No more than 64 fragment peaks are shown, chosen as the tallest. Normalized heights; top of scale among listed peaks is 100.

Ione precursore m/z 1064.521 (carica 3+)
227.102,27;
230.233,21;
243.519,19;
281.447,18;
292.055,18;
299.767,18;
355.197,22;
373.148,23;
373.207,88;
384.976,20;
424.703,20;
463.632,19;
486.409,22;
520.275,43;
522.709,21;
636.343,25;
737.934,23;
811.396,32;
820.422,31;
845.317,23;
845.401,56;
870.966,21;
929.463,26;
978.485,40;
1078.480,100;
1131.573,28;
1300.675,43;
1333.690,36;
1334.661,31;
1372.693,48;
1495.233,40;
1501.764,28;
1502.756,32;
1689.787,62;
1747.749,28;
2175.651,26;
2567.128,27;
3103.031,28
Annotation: 373.21 -> y3 +PEK | 520.28 -> y4 +F | 820.42 -> y7 +SNV | 978.49 -> y9 +SA | 1334.66 -> y12 +DLQ | 1689.79 -> y15 +PEE | 845.40 -> y15^2+ | 929.46 -> y17^2+ +PA | 811.40 -> b8 | 1333.69 -> b13 | 1501.76 -> b15 +PA | 355.20 -> y3-18 | 227.10 -> internal-PE | 1502.76 -> b15 M+1
Rank 1: TTPSSSIHPPISQPAPEEDLQSASNVFPEK at M+1 (85%)
Explained intensity: 45%; Cleavages seen: 8 of 29; Protein match: Pyridoxal-dependent decarboxylase domain-containing protein 1 (PDXDC1, A0A671V460); Protein positions: 723-752; Taxon: Sparus aurata; Precursor neutral mass: 3190.541 Da (M+1 peak); Residues whose order the peaks leave open: T1-H8, P9-Q13, P14-A15, P16-E18, D19-Q21, S22-A23, S24-V26, P28-K30

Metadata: The sample analysed here came from Sparus aurata. Recorded for this sample: material: skin mucus; treatment: hypoxia. Enzymatic digestion was performed using trypsin. Acquisition instrument: Q Exactive.